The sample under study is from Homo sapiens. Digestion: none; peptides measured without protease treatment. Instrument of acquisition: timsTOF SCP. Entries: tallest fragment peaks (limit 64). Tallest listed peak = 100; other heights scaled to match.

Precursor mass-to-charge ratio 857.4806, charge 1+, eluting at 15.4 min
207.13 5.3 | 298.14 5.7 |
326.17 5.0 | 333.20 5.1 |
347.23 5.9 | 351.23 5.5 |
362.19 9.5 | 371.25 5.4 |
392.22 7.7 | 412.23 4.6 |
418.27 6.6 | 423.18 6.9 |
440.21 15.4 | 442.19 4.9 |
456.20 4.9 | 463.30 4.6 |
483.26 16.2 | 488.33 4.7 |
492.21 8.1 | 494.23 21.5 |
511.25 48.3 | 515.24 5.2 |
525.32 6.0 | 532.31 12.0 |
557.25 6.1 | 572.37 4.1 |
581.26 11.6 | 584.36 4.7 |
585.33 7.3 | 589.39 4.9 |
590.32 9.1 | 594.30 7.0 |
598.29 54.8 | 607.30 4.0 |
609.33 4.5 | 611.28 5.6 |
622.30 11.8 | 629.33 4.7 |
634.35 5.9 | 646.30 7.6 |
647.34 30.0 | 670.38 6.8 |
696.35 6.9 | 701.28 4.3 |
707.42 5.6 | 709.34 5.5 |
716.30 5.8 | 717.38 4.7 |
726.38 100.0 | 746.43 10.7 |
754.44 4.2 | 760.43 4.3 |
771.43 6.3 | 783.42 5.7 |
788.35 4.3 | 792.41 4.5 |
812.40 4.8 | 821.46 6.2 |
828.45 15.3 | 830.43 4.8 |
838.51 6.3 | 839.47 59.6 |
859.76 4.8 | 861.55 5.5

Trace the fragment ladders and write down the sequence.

Precursor (1+) at m/z 857.4806: neutral mass 856.473 Da.

The y series is read from the C-terminus and starts from water plus a proton (19.018):
y? 347.23: +328.21 = residues left unassigned
y? 418.27: +71.04 = A
y? 532.31: +114.04 = N
y? 647.34: +115.03 = D
y? 760.43: +113.09 = L/I
Remaining mass between the last y ion and MH+: 97.05 = P

b series | from N-terminus | start H+ (1.007):
b? 326.17: +325.16 = residues left unassigned
b? 440.21: +114.04 = N
b? 511.25: +71.04 = A
b? 598.29: +87.04 = S
b? 726.38: +128.09 = K
The whole peptide (MH+ - H2O) lies 113.09 above the last b ion, matching L/I

We match the spectrum to PLDNASKL, calculated mass 856.465 Da. The mass differences alone cannot distinguish L from I.

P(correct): 99%
What each peak is:
  726.38 b7
  839.47 p-18
  598.29 b6
  511.25 b5
  647.34 y6
  494.23 b5-17
  483.26 a5
  440.21 b4
  532.31 y5
  581.26 b6-17
  423.18 b4-17
  418.27 y4
  347.23 y3
  709.34 b7-17
  326.17 b3
  629.33 y6-18
  760.43 y7